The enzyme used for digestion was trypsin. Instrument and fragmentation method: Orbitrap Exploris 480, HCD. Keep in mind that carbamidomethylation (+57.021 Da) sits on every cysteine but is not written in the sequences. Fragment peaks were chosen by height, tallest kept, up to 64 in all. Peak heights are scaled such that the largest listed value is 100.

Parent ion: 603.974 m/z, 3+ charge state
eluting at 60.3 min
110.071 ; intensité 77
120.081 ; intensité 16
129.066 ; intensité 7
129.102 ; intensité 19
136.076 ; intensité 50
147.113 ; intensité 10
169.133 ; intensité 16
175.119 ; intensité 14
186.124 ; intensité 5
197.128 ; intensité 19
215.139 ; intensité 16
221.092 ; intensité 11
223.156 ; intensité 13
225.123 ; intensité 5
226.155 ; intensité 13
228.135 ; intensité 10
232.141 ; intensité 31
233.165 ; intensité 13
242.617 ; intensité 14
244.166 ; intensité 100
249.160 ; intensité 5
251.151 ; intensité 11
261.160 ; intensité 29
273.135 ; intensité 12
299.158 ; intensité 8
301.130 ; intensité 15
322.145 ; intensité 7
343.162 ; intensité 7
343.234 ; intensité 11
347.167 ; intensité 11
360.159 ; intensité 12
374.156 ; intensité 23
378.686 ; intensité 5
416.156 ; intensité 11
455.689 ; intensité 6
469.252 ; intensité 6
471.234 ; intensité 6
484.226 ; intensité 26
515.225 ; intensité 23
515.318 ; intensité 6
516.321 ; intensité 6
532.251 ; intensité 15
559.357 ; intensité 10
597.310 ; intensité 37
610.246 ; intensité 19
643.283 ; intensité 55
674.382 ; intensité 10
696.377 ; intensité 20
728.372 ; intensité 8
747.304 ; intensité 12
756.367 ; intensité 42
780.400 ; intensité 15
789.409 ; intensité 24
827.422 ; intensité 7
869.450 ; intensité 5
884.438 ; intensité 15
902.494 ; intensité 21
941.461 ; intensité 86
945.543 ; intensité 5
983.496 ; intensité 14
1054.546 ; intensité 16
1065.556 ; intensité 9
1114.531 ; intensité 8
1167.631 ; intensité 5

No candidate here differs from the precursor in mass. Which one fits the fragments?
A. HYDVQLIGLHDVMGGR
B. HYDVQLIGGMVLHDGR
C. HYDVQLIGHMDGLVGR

B, that is, HYDVQLIGGMVLHDGR. The counts of b and y ions that match are 15 for A, 24 for B and 15 for C.

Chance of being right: 0.99
Interpreted peaks:
110.071 imm(H)
136.076 imm(Y)
175.119 y1
228.135 int. VQ
232.141 y2
242.617 y4^2+
273.135 a2
299.158 y5^2+
301.130 b2
322.145 b5^2+
343.162 int. DVQ
347.167 y3
378.686 b6^2+
416.156 b3
471.234 y9^2+
484.226 y4
515.225 b4
597.310 y5
643.283 b5
696.377 y6
728.372 a6
756.367 b6
827.422 y7
869.450 b7
884.438 y8
941.461 y9
983.496 b9
1054.546 y10
1114.531 b10
1167.631 y11
Another precursor seems to contribute: HIEDDHYIDDLLSAR/3 at m/z 604.62, with b2 251.151, y5 559.357, b5 610.246, y6 674.382, b6 747.304, y7 789.409, y8 902.494, y9 1065.556